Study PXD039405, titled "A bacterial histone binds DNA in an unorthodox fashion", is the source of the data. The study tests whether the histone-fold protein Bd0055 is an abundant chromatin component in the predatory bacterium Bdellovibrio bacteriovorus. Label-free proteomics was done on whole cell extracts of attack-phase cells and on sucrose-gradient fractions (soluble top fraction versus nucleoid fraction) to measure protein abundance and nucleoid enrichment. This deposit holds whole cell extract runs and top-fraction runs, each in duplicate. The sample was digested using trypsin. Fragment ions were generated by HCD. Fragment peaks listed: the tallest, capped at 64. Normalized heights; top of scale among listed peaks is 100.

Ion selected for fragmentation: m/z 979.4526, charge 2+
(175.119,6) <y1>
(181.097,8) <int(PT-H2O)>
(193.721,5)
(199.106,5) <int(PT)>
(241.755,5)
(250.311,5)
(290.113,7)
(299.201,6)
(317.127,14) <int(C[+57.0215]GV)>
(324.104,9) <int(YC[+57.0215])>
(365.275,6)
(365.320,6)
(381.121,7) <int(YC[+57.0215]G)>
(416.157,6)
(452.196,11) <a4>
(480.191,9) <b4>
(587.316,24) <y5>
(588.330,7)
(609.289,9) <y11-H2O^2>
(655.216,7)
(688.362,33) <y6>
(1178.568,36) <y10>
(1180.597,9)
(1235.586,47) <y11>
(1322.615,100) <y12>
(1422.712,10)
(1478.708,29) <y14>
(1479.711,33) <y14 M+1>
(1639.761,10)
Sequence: GVYC[+57.0215]GVSGPTYETPSEVR
Confidence: high
PTMs: carbamidomethylation on C4 | Molecular formula: C84H128N22O30S | Calculated monoisotopic mass: 1956.8887 Da | Precursor mass error: +1.0 ppm | Share of listed intensity explained: 81% | Observed mass: 1956.891 Da